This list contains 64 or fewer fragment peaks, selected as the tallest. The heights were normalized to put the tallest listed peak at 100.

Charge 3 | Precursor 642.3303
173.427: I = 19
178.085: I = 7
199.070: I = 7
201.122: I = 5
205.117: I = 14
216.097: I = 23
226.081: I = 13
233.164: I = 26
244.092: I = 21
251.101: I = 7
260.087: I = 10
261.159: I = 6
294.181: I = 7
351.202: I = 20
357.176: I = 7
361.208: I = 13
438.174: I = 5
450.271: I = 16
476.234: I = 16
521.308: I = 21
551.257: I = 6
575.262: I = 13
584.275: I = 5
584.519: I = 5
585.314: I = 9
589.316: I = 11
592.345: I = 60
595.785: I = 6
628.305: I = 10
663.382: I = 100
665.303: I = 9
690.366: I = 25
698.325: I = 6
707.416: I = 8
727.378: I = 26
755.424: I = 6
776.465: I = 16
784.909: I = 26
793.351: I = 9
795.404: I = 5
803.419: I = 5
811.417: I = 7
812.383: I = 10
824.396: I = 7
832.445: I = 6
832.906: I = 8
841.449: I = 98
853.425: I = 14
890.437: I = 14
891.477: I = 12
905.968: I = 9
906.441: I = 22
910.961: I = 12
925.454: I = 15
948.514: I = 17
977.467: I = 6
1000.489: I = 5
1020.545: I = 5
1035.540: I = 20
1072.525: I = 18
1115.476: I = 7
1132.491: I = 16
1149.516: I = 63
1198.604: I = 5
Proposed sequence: NELDRVYSGDIAAAVGFK
Confidence: near certain, 99%
Elemental formula: C85H133N23O28; Calculated monoisotopic mass: 1923.9690 Da; Matched intensity: 64%; Bond coverage: 14 of 17; From protein: Elongation factor G (fusA, A0A3E2VS62); Residues: 375-392; Species: Enterocloster citroniae; Neutral mass: 1923.969 Da; Order not fixed by the main ion series: D4-R5, G9-D10, F17-K18
Interpreted peaks: a2+ 216.097 | b2-H2O+ 226.081 | b2+ 244.092 | int(YS) 251.101 | int(SGD) 260.087 | y5++ 261.159 | y2+ 294.181 | y3+ 351.202 | b3+ 357.176 | y4+ 450.271 | y5+ 521.308 | b10++ 575.262 | y6+ 592.345 | b5+ 628.305 | y7+ 663.382 | b6+ 727.378 | y8+ 776.465 | y15++ 784.909 | y16-H2O++ 832.445 | y16++ 841.449 | b7+ 890.437 | y17++ 905.968 | y10+ 948.514 | b8+ 977.467 | y11+ 1035.540 | b10-NH3+ 1132.491 | b10+ 1149.516 | y12+ 1198.604

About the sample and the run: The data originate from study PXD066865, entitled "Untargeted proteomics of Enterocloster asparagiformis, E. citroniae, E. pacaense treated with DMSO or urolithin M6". Conditions of this sample: material: cell lysate; treatment: vehicle (DMSO); time: 4 h. Proteins were subjected to digestion with trypsin. The peptides were measured on Orbitrap Fusion.